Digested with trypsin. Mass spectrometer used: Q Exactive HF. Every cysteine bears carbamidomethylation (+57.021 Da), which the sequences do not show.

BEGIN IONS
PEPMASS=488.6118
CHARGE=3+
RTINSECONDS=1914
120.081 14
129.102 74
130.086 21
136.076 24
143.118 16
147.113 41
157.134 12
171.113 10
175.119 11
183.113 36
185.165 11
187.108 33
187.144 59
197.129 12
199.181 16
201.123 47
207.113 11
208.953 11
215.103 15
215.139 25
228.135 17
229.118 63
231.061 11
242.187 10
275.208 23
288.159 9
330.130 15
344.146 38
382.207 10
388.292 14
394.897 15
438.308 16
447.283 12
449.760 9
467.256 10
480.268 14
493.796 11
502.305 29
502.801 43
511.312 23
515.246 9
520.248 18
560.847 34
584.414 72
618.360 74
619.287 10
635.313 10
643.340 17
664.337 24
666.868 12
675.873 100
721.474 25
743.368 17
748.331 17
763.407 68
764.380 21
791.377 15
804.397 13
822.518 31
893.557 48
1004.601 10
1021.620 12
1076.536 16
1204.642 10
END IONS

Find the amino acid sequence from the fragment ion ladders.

In neutral form, the 3+ precursor at m/z 488.6118 has a mass of 1462.814 Da.

For the y series, read from the C-terminus and start from water plus a proton (19.018):
y1 147.113: +128.095 = K
y2 275.208: +128.095 = K
y3 388.292: +113.084 = L/I
y5 584.414: +196.122 = possibly P + V (order not shown)
y6 721.474: +137.060 = H
y7 822.518: +101.044 = T
y8 893.557: +71.039 = A
y9 1021.620: +128.063 = Q
Remaining mass between the last y ion and MH+: 442.20 = a gap of unknown composition

The b series is read from the N-terminus and starts from a proton (1.007):
b2 229.118: +228.111 = possibly D + L/I, or E + V, or M + P (order not shown)
b3 344.146: +115.028 = D
b 1076.536: +732.390 = a gap of unknown composition
From the last b ion up to MH+ less water: 369.27 = a gap of unknown composition

b 344.146 plus y 1021.620 differs from the neutral mass plus two protons by 99.06 = V

Together the steps give <gap 228.111>DVQATH<gap 196.122>LKK, with each open stretch written as its mass. L is written for L/I.

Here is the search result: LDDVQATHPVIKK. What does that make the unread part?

LD weighs 228.111, for the gap of 228.111.
PV weighs 196.121, for the gap of 196.122.
Calculated mass 1462.814 Da; observed 1462.814 Da.

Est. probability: 99%
Peak identities:
  147.113 y1
  275.208 y2
  388.292 y3
  584.414 y5
  721.474 y6
  822.518 y7
  893.557 y8
  447.283 y8^2+
  1021.620 y9
  511.312 y9^2+
  560.847 y10^2+
  618.360 y11^2+
  675.873 y12^2+
  229.118 b2
  344.146 b3
  1076.536 b10
  129.102 y1-18
  130.086 y1-17
  502.305 y9-18^2+
  502.801 y9-17^2+
  666.868 y12-18^2+
  201.123 a2
  187.108 internal DV-28
  197.129 internal PV
  215.103 internal DV
  228.135 internal VQ
  231.061 internal DD
  242.187 internal IK
  330.130 internal DDV
  438.308 internal PVIK